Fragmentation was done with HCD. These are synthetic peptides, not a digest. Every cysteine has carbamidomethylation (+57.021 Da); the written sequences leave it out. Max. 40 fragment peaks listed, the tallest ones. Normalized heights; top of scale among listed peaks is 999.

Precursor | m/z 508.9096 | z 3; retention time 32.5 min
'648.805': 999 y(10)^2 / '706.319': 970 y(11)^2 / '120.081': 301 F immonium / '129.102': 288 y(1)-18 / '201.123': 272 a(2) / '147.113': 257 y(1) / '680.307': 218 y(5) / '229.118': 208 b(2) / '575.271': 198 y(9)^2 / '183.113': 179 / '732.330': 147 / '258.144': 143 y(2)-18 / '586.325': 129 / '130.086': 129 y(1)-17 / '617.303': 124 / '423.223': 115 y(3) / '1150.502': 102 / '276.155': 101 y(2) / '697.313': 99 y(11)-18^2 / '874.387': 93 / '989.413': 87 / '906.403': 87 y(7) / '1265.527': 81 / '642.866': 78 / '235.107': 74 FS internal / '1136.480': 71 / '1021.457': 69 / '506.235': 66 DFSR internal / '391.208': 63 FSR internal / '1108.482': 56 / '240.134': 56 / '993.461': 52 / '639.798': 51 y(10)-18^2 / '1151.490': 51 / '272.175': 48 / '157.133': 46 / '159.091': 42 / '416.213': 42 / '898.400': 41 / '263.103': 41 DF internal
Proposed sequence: LDFSRPEPCFEK [near certain]
Molecular formula: C68H101N17O21S
Monoisotopic mass: 1523.7079 Da
Bond coverage: 8 of 11
Observed mass: 1523.707 Da